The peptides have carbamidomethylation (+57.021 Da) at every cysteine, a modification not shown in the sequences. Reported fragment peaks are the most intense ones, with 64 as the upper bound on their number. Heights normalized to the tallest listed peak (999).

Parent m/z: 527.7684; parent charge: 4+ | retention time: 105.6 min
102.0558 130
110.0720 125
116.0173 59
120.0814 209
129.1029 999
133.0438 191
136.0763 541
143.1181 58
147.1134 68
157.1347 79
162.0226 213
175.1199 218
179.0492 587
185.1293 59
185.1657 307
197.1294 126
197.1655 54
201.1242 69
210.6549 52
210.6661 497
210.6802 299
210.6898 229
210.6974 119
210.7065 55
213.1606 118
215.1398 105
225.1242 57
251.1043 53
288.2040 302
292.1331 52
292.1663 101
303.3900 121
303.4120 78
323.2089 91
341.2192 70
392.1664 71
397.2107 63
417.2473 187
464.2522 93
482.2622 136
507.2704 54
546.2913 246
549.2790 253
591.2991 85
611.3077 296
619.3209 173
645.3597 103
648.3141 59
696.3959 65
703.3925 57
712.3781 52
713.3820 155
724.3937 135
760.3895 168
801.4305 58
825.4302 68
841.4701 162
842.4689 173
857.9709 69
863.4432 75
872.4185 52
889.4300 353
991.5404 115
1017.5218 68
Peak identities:
mz,ion
175.1199,y1
288.2040,y2
417.2473,y3
546.2913,y4
645.3597,y5
760.3895,y6
889.4300,y7
1017.5218,y8
648.3141,y10(2+)
225.1242,b2-H2O
482.2622,b4-H2O
611.3077,b5-H2O
724.3937,b6-H2O
102.0558,a1
215.1398,a2
136.0763,imm. Y
Match: ELKEELADYKEDVEELR (confidence 0.99)
Mods: none
Molecular formula: C91H146N22O35
Calculated mass: 2107.0321 Da
Matched intensity: 31%
Cleavages seen: 9 of 16
From protein: Mitochondrial proton/calcium exchanger protein (Letm1, P91927)
Protein's organism: Drosophila melanogaster
Order taken from the database: E1-A7, D8-Y9

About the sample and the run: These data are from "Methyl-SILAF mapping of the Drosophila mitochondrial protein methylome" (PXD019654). Sampled organism(s): Drosophila melanogaster. The protease here was trypsin. Fragmented by HCD.